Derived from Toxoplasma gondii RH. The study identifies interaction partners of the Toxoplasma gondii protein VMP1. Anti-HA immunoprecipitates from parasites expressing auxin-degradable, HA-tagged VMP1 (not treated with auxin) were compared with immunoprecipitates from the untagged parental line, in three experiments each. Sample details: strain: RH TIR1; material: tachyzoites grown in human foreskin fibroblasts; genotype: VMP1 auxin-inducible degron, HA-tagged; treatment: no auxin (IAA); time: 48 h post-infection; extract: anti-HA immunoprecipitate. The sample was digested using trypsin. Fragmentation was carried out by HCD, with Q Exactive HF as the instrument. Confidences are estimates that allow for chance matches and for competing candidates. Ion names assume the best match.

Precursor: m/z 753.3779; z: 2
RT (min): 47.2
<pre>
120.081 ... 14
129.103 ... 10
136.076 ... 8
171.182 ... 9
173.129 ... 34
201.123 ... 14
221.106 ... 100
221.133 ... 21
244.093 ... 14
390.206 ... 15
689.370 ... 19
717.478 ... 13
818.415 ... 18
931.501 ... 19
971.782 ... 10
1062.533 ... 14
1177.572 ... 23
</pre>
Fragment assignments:
390.206 y3 +QSR
689.370 y5 +WL
818.415 y6 +E
931.501 y7 +L
1062.533 y8 +M
1177.572 y9 +D
201.123 b2 +TV
173.129 a2
244.093 int QD
Ranking:
#1 TVQDMLEWLQSR (confidence 0.99)
Mods: none | Precursor mass error: +4.5 ppm | Intensity explained: 48% | Cleavages seen: 7 of 11 | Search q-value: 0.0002 | Source protein: protein disulfide-isomerase (BN1205_064730, B9PM19) | Protein's organism: Toxoplasma gondii | Observed mass: 1504.741 Da